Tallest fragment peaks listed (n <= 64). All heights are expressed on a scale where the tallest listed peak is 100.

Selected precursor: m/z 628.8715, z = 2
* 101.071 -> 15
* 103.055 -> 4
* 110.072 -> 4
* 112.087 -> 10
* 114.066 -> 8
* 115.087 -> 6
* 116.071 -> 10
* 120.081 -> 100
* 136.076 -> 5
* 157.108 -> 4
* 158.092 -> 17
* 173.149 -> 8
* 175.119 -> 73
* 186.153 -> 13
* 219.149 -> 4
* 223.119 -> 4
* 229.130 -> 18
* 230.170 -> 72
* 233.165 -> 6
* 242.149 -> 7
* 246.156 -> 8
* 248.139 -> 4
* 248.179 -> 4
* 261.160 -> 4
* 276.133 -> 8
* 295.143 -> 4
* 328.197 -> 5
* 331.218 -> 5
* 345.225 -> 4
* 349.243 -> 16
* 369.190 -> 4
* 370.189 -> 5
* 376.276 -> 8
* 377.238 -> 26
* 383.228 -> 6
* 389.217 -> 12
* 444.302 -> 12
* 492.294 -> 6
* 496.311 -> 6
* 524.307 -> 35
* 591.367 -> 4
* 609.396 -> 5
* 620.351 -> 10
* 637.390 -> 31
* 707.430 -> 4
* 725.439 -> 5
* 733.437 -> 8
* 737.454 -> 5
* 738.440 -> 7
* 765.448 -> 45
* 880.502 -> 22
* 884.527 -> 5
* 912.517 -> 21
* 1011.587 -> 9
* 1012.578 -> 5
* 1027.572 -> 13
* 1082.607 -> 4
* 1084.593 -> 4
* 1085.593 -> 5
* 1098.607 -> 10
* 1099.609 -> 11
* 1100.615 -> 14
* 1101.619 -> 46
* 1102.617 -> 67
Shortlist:
1) [TMT6plex]-FFIQFVAR: high, 99%
Modifications: a TMT 6/10/11-plex tag on the N-terminus; Chemical formula: C60[13C]4H94N13[15N]O12; Cleavages seen: 7 of 7; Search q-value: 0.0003; Measured neutral mass: 1255.728 Da; Order not fixed by the main ion series: none
Interpreted peaks:
- immonium F, 120.081
- y1, 175.119
- tag ion, 230.170
- b4, 765.448
- b2, 524.307
- b3, 637.390
- b1, 377.238
- y7, 880.502
- b5, 912.517
- y2-NH3, 229.130
- y1-NH3, 158.092
- a1, 349.243
- immonium Q, 101.071
- internal FIQ, 389.217
- immonium R-NH3, 112.087
- y5, 620.351
- b6, 1011.587
- y6, 733.437
- y2, 246.156
- internal QF, 276.133
- internal IQ, 242.149
- a2, 496.311
- internal FI-CO, 233.165
- y4, 492.294
- a5, 884.527
- a3, 609.396
- a4, 737.454
- y3-NH3, 328.197
- y3, 345.225
- internal FI, 261.160
- y1-H2O, 157.108
- internal QF-CO, 248.139

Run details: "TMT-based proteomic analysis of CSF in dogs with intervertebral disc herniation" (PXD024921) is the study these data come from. The sample was obtained from Canis lupus familiaris. The sample: material: cerebrospinal fluid; multiplexed groups: intervertebral disc herniation and healthy control, with pooled internal standard. Digestion: trypsin. Acquired on Q Exactive Plus.